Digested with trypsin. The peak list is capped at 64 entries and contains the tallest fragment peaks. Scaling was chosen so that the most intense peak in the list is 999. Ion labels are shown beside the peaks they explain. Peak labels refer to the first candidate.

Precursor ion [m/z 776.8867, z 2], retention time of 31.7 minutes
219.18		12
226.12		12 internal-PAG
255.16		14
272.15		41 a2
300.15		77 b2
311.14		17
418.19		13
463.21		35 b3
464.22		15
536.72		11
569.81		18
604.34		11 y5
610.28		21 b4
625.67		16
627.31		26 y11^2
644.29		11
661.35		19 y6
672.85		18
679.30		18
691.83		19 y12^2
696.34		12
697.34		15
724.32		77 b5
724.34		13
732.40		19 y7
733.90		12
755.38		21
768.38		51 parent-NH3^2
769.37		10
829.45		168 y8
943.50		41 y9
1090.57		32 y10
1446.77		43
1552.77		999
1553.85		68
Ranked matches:
1. [+57.0215]-LEYFNPAGSVKDR 0.85
Modified residues: carbamidomethylation on the N-terminus; Chemical formula: C69H105N19O22; Monoisotopic mass: 1551.7682 Da; Error: -6.0 ppm; Explained intensity: 32%; Bonds covered: 8 of 12; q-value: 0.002; Precursor neutral mass: 1551.759 Da; Order taken from the database: S9-R13